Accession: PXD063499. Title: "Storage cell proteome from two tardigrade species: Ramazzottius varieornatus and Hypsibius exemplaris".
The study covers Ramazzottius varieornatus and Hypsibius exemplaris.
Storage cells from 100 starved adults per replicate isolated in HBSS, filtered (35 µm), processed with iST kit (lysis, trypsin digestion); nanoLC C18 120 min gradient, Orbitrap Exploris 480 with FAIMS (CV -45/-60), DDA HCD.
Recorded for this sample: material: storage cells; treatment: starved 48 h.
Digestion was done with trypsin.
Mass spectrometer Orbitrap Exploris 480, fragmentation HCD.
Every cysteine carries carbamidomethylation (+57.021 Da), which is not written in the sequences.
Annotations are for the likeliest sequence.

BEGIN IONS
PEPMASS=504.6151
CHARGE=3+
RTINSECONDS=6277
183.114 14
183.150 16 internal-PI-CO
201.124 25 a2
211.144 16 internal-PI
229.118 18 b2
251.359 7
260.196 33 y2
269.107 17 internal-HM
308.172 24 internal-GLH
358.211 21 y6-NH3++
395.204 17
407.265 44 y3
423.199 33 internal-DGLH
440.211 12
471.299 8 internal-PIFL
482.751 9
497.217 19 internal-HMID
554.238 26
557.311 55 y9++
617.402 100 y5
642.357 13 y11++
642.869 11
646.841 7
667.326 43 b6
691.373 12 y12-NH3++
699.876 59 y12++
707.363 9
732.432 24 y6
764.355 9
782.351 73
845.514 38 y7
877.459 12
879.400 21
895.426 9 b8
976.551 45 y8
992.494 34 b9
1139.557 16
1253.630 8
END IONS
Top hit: IDGLHMIDPIFLK, 0.99
PTMs: none
Calculated monoisotopic mass: 1510.8218 Da
Precursor error: +1.1 ppm
Source protein: Vitellogenin (RvY_01073-1, A0A1D1UL42)
Residues: 377-389
Organism: Ramazzottius varieornatus
Observed mass: 1510.823 Da